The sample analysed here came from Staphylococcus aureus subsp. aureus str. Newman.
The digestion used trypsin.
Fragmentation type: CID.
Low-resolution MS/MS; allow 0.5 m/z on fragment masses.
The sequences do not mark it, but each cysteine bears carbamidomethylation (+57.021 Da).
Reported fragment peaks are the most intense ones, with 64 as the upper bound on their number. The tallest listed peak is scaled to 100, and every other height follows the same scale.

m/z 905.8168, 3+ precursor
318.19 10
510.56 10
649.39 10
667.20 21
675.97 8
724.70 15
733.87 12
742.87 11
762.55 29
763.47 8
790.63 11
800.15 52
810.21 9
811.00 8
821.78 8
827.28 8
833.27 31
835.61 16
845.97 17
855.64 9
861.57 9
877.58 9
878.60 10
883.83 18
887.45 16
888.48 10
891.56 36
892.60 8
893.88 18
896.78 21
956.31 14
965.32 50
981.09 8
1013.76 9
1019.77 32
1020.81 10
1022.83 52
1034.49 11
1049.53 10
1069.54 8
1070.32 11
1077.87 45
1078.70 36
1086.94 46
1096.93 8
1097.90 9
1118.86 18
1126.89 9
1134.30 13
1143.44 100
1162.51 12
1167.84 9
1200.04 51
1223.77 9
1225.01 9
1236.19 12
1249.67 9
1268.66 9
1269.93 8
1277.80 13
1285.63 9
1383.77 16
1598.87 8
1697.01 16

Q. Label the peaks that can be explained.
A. y5 (649.39), y6 +L (762.55), y7 +E (891.56), y8 +K (1019.77), y8(2+) (510.56), y9 +V (1118.86), y11(2+) +TL (667.20), y12(2+) +D (724.70), y15(2+) +AGD (845.97), y16(2+) +T (896.78), y17(2+) +H (965.32), y18(2+) +D (1022.83), y19(2+) +Q (1086.94), y20(2+) +L (1143.44), y21(2+) +I (1200.04), y22(3+) +V (833.27), b3 +AFV (318.19), b12 (1268.66), b13 +D (1383.77), b14(2+) +T (742.87), b16 +LV (1697.01), b19(2+) +KEL (1034.49), b21(2+) +QQ (1162.51), b23(2+) +FV (1285.63), y17-18(2+) (956.31), y18-18(2+) (1013.76), y19-18(2+) (1077.87), y20-18(2+) (1134.30), y22-18(3+) (827.28), b15-18(2+) (790.63), y6 isotope (763.47), y7 isotope (892.60), y8 isotope (1020.81)

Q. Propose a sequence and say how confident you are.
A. AFVILQDHTAGDDTLVKELQQFVK - confident

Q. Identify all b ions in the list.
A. b3, b12, b13, b14, b16, b19, b21 and b23.